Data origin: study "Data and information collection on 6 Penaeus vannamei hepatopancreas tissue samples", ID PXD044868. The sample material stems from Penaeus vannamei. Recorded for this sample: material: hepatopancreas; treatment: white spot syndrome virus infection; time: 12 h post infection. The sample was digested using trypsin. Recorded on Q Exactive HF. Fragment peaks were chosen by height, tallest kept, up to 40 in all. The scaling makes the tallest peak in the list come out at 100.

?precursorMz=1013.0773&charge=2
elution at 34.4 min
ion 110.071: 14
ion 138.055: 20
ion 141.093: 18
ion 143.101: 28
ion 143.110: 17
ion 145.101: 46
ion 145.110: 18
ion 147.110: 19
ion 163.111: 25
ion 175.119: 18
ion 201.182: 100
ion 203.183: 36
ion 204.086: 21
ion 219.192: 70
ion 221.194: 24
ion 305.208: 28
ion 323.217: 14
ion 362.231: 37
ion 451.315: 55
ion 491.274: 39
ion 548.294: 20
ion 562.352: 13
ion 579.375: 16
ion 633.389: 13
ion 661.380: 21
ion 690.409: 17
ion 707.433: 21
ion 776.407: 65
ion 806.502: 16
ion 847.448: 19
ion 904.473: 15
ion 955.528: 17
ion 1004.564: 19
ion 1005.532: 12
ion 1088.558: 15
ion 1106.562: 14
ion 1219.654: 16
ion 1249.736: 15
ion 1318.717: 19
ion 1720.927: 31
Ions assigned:
- 362.231: b_1
- 451.315: y_1
- 491.274: b_2
- 548.294: b_3
- 562.352: y_2-NH3
- 579.375: y_2
- 633.389: a_4
- 661.380: b_4
- 690.409: y_3-NH3
- 707.433: y_3
- 776.407: b_5
- 806.502: y_4
- 847.448: b_6
- 904.473: b_7
- 1004.564: parent-NH3++
- 1005.532: b_8
- 1088.558: b_9-H2O
- 1106.562: b_9
- 1219.654: b_10
- 1249.736: y_9
- 1318.717: b_11
Best match: [iTRAQ8plex]-GEGLDAGTTLVQQK[iTRAQ8plex]
Estimated confidence: 99%
Next best: none in contention
PTMs: an iTRAQ 8-plex tag on the N-terminus and an iTRAQ 8-plex tag on K14
Chemical formula: C73[13C]14H149N23[15N]2O29
Theoretical neutral mass: 2024.1363 Da
Mass error: +1.8 ppm
Intensity explained: 46%
Backbone bonds with an ion: 13 of 13
Taxon: Penaeus vannamei
Observed mass: 2024.140 Da
Order not shown by the fragments: none